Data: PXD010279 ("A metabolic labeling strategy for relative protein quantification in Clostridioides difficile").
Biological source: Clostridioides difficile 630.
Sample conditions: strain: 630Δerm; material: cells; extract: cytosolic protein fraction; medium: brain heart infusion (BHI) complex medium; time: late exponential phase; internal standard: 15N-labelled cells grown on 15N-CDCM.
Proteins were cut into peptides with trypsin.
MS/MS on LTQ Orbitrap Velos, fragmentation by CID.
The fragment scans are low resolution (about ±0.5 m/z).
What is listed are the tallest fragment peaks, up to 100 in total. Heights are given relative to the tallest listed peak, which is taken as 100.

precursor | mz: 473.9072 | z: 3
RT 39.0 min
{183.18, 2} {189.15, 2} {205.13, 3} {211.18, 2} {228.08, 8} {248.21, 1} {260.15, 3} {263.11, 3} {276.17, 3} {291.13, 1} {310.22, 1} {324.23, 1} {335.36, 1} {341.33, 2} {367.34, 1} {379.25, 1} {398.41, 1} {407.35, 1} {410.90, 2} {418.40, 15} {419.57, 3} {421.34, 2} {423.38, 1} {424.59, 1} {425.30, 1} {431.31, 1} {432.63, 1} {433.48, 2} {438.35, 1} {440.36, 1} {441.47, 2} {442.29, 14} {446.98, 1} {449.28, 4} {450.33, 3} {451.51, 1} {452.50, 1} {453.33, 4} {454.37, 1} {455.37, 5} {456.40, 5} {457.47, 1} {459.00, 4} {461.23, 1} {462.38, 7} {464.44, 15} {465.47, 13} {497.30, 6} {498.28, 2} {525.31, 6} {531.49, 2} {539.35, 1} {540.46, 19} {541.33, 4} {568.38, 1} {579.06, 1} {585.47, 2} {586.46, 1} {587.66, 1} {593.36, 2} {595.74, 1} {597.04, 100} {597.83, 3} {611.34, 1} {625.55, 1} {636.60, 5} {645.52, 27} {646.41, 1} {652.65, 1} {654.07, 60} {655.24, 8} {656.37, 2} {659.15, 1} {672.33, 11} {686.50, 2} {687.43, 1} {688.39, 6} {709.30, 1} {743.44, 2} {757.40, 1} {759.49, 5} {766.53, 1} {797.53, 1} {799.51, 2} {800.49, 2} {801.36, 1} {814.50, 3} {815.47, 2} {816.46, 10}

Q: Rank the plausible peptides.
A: INLEDGGKQSSGSK (confidence 0.99)

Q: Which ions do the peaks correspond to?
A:
y6	593.36
y9^2 +GGK	418.40
y11^2 +ED	540.46
y12^2 +L	597.04
y13^2 +N	654.07
b2 +IN	228.08
b4-NH3	453.33
a4	442.29
b4-NH3 13C	454.37